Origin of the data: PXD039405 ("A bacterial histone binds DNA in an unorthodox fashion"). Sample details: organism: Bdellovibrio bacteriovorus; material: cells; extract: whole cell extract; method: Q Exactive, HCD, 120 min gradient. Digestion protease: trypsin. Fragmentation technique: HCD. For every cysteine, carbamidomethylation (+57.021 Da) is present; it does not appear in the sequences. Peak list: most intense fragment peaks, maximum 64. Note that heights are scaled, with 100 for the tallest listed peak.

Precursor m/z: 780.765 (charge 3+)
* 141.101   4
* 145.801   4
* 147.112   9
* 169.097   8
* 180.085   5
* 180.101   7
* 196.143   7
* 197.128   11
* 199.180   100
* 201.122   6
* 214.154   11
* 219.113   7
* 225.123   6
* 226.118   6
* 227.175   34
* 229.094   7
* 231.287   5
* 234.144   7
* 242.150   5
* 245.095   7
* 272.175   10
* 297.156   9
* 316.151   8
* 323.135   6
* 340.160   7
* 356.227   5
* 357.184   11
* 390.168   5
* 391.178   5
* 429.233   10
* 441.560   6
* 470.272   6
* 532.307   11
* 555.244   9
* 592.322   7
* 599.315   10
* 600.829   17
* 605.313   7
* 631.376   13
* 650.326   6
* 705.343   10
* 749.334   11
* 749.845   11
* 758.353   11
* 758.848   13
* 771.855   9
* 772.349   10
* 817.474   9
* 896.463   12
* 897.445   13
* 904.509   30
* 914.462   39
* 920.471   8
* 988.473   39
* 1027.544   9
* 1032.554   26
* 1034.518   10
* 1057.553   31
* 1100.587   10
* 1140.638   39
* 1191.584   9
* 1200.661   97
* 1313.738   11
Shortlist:
1) LISDLENNKIPAQSSVVNLASK (confidence 0.99)
Elemental formula: C101H174N28O35
Monoisotopic mass: 2339.2696 Da
Explained intensity: 60%
Source protein: Uncharacterized protein (Bd2212, Q6ML11)
Precursor neutral mass: 2339.273 Da
Order not fixed by the main ion series: S3-D4, L5-K9, P11-A12, S15-V16, N18-A20
Fragment ions: internal PA-CO = 141.101 | y1 = 147.112 | internal PA = 169.097 | a2 = 199.180 | y4-NH3^2 = 201.122 | b2 = 227.175 | internal NN = 229.094 | y2 = 234.144 | internal PAQ = 297.156 | internal ISD = 316.151 | internal NKI = 356.227 | internal NNK = 357.184 | b4 = 429.233 | internal NNKI = 470.272 | y5 = 532.307 | y12-NH3^2 = 592.322 | y12^2 = 600.829 | y6 = 631.376 | y8 = 817.474 | b17-NH3^2 = 896.463 | y9 = 904.509 | b9 = 1027.544 | y10 = 1032.554 | y20^2 = 1057.553 | b10 = 1140.638 | y12 = 1200.661 | y13 = 1313.738